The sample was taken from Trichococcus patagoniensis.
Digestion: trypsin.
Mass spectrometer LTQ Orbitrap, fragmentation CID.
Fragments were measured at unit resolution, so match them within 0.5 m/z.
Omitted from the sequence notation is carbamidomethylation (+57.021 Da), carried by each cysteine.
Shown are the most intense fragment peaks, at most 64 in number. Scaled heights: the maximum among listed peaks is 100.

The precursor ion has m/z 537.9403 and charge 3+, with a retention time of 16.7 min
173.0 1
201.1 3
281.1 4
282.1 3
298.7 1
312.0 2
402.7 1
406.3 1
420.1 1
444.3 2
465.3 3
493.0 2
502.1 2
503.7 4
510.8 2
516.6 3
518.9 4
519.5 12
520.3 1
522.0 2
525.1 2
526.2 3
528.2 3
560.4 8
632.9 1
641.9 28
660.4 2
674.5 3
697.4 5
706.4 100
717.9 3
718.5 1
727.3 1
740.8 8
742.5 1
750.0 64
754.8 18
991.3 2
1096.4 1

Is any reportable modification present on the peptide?
Yes - oxidation on M6.

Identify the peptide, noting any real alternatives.
LSEYAM(ox)QLQEKQK
Chance of being right: 99%

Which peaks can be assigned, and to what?
| m/z | ion |
|---|---|
| 706.4 | y11(2+) |
| 750.0 | y12(2+) |
| 641.9 | y10(2+) |
| 560.4 | y9(2+) |
| 740.8 | y12-H2O(2+) |
| 697.4 | y11-H2O(2+) |
| 201.1 | b2 |
| 312.0 | b3-H2O |

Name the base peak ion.
The peak at m/z 706.4 is assigned to y11(2+), which represents the last 11 residues (EYAMQLQEKQK), charge 2+.

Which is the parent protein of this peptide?
Small ribosomal subunit protein uS4 (rpsD, A0A2T5IR70), residues 44 to 56.

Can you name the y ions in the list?
y9, y10, y11 and y12.